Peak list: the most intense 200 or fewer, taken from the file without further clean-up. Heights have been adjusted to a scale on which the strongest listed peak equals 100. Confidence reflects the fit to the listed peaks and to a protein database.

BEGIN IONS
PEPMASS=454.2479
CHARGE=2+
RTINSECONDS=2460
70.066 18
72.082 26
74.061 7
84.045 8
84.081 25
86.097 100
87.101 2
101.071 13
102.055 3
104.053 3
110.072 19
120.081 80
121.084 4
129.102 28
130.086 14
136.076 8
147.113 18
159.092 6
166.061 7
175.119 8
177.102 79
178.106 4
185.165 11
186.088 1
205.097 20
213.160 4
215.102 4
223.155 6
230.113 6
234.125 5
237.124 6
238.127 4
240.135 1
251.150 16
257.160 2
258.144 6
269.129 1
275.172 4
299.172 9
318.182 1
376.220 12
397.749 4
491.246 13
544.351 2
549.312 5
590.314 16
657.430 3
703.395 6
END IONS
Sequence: GFLVDTQK
Conf.: 0.99
Modified residues: none
Elemental formula: C41H66N10O13
Mass error: +0.2 ppm
Intensity explained: 80%
Bonds covered: 6 of 7
Order not shown by the fragments: G1-F2
Explained peaks: 86.097 (imm. L/I), 120.081 (imm. F), 177.102 (a2), 129.102 (y1-H2O), 72.082 (imm. V), 84.081 (imm. K-NH3), 205.097 (b2), 147.113 (y1), 590.314 (y5), 130.086 (y1-NH3), 101.071 (imm. Q), 491.246 (y4), 376.220 (y3), 185.165 (int. LV-CO), 84.045 (imm. Q-NH3), 74.061 (imm. T), 703.395 (y6), 258.144 (y2-NH3), 237.124 (y4-H2O²⁺), 230.113 (int. TQ), 275.172 (y2), 178.106 (a2 M+1), 215.102 (int. VD), 213.160 (int. LV), 121.084 (imm. F M+1), 257.160 (y2-H2O), 87.101 (imm. L/I M+1), 318.182 (b3)

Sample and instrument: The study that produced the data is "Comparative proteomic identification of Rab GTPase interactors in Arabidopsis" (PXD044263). Sample origin: Arabidopsis thaliana. Conditions of this sample: strain: Col-0; material: roots; treatment: naphthyl acetic acid; dose: 5 µM; time: 3 days after treatment (17 days growth); medium: 0.3x Murashige and Skoog, 1% sucrose, liquid; extract: anti-GFP co-immunoprecipitation of crosslinked microsomes. Peptides were produced with trypsin as the protease. Data were collected on Q Exactive.